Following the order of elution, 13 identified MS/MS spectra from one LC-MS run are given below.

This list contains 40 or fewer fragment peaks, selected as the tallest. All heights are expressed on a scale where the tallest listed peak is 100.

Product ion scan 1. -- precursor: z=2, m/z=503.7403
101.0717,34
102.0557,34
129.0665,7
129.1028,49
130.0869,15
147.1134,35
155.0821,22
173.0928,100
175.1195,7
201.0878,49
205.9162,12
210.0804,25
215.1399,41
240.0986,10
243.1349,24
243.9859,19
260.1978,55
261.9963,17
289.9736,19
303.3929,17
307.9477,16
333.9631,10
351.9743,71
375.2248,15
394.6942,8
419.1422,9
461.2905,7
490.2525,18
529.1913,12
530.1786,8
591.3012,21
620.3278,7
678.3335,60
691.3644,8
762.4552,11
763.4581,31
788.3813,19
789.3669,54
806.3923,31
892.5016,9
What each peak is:
- y1, 147.11
- y2, 260.20
- y3, 375.22
- y4, 490.25
- y5, 591.30
- y6, 678.33
- y7, 806.39
- b2, 201.09
- y1-H2O, 129.10
- y1-NH3, 130.09
- y7-H2O, 788.38
- y7-NH3, 789.37
- y7-H2O^2, 394.69
- a2, 173.09
- int. STDD, 419.14
- Imm-Q, 101.07
- Imm-E, 102.06
Likeliest peptide: AEQSTDDLK (very strong, 99%)
Modified residues: none
Intensity explained: 60%

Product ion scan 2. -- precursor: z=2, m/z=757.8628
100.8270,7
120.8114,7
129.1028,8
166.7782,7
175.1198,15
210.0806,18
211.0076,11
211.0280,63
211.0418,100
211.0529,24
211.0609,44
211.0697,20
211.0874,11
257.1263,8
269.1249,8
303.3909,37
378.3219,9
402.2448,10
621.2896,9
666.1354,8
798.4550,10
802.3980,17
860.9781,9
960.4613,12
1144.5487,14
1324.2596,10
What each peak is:
- y1, 175.12
- y8, 802.40
- y10, 960.46
- y12, 1144.55
- b4, 257.13
- y14-NH3^2, 621.29
Likeliest peptide: AGGAGGPSGTGTGGAHFR (strong, 90%)
Modified residues: none
Intensity explained: 15%

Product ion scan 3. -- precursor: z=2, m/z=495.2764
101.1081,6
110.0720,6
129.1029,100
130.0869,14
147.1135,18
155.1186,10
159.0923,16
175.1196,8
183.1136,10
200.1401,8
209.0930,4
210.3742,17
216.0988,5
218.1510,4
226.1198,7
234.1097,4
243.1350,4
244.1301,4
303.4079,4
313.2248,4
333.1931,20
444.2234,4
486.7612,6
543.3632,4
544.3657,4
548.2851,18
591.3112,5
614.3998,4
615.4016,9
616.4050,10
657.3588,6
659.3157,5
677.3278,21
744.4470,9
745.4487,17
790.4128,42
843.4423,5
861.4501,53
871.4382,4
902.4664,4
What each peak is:
- y1, 147.11
- y2, 333.19
- y4, 548.29
- y5, 677.33
- y6, 790.41
- y7, 861.45
- b2, 200.14
- b3, 313.22
- b6, 657.36
- b7, 843.44
- y1-H2O, 129.10
- y1-NH3, 130.09
- y3-NH3, 444.22
- y5-H2O, 659.32
- b2-NH3, 183.11
- a1, 101.11
- parent-NH3^2, 486.76
- int. SQ, 216.10
- int. IE, 243.14
- Imm-W, 159.09
Likeliest peptide: KAIESQWK (very strong, 99%)
Modified residues: none
Intensity explained: 73%

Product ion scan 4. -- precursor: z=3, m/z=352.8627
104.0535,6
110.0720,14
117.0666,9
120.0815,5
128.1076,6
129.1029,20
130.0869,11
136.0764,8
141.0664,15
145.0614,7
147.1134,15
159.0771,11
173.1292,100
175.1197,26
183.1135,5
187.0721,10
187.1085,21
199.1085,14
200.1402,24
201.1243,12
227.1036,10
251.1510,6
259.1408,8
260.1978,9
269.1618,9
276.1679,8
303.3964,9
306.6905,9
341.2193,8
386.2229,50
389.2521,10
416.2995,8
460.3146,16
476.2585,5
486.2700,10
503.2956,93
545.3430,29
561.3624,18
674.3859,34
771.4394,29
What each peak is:
- y1, 175.12
- y3, 416.30
- y4, 545.34
- y5, 674.39
- y6, 771.44
- y6^2, 386.22
- b2, 187.07
- y3-NH3^2, 200.14
- a2, 159.08
Likeliest peptide: ADVPEEIKR (very strong, 99%)
Modified residues: none
Intensity explained: 31%

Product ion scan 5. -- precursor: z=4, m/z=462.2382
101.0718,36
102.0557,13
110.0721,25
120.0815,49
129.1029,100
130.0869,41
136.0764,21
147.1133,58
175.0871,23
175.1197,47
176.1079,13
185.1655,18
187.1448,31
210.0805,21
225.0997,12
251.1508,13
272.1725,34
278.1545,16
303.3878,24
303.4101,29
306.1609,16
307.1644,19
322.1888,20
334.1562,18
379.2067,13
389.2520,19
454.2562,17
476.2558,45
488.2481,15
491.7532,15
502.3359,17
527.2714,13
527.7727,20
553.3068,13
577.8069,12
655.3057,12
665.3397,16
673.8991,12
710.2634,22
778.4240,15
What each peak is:
- y1, 147.11
- y2, 278.15
- y3, 379.21
- y4, 476.26
- b9^2, 491.75
- b10^2, 527.27
- y1-H2O, 129.10
- y1-NH3, 130.09
- Imm-Q, 101.07
- Imm-H, 110.07
Likeliest peptide: KTDVTHTQAAVAM(ox)PTMK (strong, 90%)
Modified residues: oxidation on M13
Intensity explained: 37%

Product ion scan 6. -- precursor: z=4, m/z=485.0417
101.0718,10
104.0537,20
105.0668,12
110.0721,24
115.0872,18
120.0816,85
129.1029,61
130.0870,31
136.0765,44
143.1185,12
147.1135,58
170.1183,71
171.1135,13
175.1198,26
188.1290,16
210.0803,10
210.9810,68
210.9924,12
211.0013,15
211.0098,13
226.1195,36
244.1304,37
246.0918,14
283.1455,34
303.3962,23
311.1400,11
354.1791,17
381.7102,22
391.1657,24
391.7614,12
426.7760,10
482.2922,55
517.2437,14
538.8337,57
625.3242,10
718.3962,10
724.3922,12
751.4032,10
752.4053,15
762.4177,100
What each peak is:
- y1, 147.11
- y6, 762.42
- y6^2, 381.71
- b8^2, 482.29
- b9^2, 538.83
- y1-H2O, 129.10
- y1-NH3, 130.09
- int. PQQ, 354.18
- int. PQQY, 517.24
- Imm-Q, 101.07
- Imm-Y, 136.08
Likeliest peptide: LRKPKDPQLVPQQYVK (strong, 90%)
Modified residues: none
Intensity explained: 41%

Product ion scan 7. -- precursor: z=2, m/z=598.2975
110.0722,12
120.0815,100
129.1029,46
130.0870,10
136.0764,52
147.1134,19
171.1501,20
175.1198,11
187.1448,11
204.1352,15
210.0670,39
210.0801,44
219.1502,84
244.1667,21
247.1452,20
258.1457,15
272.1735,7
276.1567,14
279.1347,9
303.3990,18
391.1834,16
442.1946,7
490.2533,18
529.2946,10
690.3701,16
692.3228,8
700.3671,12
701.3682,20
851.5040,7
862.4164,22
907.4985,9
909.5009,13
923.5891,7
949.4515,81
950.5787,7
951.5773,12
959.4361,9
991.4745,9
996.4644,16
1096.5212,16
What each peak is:
- y1, 147.11
- y2, 276.16
- y3, 391.18
- y4, 490.25
- y6, 690.37
- y8, 862.42
- y9, 949.45
- y10, 1096.52
- b2, 247.15
- y1-H2O, 129.10
- y1-NH3, 130.09
- y2-H2O, 258.15
- a2, 219.15
- Imm-F, 120.08
Likeliest peptide: VFSGDSIVDEK (very strong, 99%)
Modified residues: none
Intensity explained: 54%

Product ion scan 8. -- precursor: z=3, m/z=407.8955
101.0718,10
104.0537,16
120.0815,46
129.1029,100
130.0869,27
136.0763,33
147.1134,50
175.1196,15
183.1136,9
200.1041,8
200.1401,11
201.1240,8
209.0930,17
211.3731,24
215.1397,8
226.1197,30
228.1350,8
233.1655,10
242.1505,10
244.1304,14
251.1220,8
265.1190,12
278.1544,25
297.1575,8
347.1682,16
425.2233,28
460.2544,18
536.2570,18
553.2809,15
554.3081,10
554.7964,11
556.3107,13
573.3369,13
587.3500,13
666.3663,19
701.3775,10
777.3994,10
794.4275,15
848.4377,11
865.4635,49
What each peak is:
- y1, 147.11
- y2, 278.15
- y3, 425.22
- y4, 553.28
- y5, 666.37
- y6, 794.43
- y7, 865.46
- y9^2, 554.80
- b5, 556.31
- y1-H2O, 129.10
- y1-NH3, 130.09
- y4-NH3, 536.26
- y6-NH3, 777.40
- y7-NH3, 848.44
- a2, 201.12
- int. AQ, 200.10
- int. KA, 200.14
- int. QL, 242.15
- int. DK, 244.13
- Imm-Q, 101.07
- Imm-M, 104.05
- Imm-F, 120.08
Likeliest peptide: LDKAQLQFMK (very strong, 99%)
Modified residues: none
Intensity explained: 66%

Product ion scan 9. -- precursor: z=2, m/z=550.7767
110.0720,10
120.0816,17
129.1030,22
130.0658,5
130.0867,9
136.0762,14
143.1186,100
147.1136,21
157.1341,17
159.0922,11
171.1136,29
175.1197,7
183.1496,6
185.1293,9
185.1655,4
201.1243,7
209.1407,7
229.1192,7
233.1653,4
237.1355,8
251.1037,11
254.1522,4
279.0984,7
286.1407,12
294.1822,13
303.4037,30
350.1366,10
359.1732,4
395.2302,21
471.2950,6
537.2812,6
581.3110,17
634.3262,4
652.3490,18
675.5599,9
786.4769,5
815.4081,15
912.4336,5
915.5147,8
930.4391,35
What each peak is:
- y1, 147.11
- y2, 294.18
- y3, 395.23
- y4, 581.31
- y5, 652.35
- y6, 815.41
- y7, 930.44
- b2, 171.11
- b3, 286.14
- y1-H2O, 129.10
- y1-NH3, 130.09
- y7-H2O, 912.43
- a2, 143.12
- int. LD-CO, 201.12
- int. LD, 229.12
- int. DY-CO, 251.10
- int. DY, 279.10
- int. DYA, 350.14
- int. AWT, 359.17
- Imm-F, 120.08
- Imm-Y, 136.08
- Imm-W, 159.09
Likeliest peptide: GLDYAWTFK (very strong, 99%)
Modified residues: none
Intensity explained: 73%

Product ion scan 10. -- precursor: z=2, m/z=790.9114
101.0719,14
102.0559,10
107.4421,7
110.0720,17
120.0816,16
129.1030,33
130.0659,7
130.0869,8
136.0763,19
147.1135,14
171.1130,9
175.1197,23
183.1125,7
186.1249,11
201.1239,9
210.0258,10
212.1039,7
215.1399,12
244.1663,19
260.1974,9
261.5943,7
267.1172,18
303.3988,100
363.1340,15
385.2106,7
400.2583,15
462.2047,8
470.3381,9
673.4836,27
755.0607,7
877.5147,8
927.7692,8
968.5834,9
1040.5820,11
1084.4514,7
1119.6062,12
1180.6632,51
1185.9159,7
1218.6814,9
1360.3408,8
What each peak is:
- y1, 147.11
- y2, 260.20
- y7, 877.51
- y9, 1119.61
- y10, 1218.68
- b3, 363.13
- b4, 462.20
- y1-H2O, 129.10
- y1-NH3, 130.09
- Imm-Q, 101.07
- Imm-E, 102.06
- Imm-F, 120.08
Likeliest peptide: M(ox)SQVNQEFVELIK (strong, 90%)
Modified residues: oxidation on M1
Intensity explained: 26%

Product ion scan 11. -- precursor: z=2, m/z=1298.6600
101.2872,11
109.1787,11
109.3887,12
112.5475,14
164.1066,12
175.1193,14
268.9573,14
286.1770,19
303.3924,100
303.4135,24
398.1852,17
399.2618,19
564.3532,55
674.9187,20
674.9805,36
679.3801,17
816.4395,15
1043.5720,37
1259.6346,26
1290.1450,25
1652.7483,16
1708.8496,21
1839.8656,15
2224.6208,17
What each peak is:
- y1, 175.12
- y4, 564.35
- y5, 679.38
- y6, 816.44
- y8, 1043.57
- y10, 1259.63
- y15, 1708.85
- b3, 286.18
- b4, 399.26
- parent-NH3^2, 1290.15
Likeliest peptide: TAILMLNMGGPTHTDQVHDYLLR (strong, 90%)
Modified residues: none
Intensity explained: 44%

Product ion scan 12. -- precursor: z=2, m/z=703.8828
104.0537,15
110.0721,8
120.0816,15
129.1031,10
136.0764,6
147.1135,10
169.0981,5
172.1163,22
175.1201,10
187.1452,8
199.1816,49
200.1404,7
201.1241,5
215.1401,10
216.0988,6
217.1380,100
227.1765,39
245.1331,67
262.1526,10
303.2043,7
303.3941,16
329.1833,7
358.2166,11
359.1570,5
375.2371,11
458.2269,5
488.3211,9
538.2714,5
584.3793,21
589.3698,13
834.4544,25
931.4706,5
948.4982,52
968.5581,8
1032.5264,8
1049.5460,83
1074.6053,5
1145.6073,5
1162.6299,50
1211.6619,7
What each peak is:
- y1, 175.12
- y2, 262.15
- y3, 375.24
- y4, 488.32
- y5, 589.37
- y7, 834.45
- y8, 948.50
- y9, 1049.55
- y10, 1162.63
- b2, 245.13
- b3, 358.22
- b9, 1032.53
- b10, 1145.61
- y8-NH3, 931.47
- a2, 217.14
- int. LT-CO, 187.15
- int. LL-CO, 199.18
- int. LS, 201.12
- int. LT, 215.14
- int. TN, 216.10
- int. LL, 227.18
- int. LTN, 329.18
- Imm-M, 104.05
Likeliest peptide: MLLTNMNTLLSR (very strong, 99%)
Modified residues: none
Intensity explained: 79%

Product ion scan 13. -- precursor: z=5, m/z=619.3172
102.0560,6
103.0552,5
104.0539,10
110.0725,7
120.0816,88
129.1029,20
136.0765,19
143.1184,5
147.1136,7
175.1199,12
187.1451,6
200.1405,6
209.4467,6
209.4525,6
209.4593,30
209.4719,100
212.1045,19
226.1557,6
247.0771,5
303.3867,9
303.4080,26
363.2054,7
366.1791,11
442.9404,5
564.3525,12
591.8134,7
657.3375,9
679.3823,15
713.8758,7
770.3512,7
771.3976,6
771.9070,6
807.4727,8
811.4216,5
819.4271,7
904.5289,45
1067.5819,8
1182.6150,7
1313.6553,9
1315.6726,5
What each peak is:
- y1, 175.12
- y4, 564.35
- y5, 679.38
- y6, 807.47
- y7, 904.53
- y8, 1067.58
- y9, 1182.62
- y9^2, 591.81
- y10, 1313.66
- y10^2, 657.34
- y11^2, 713.88
- y13^2, 819.43
- b3, 366.18
- int. PN, 212.10
- int. PK, 226.16
- int. MD, 247.08
- Imm-E, 102.06
- Imm-M, 104.05
- Imm-H, 110.07
- Imm-F, 120.08
- Imm-Y, 136.08
Likeliest peptide: LDHIDKETLENFPNIMDYPKDYILR (strong, 90%)
Modified residues: none
Intensity explained: 54%

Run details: Taxonomy: Drosophila melanogaster. The enzyme used for digestion was trypsin. Ion dissociation was performed by HCD.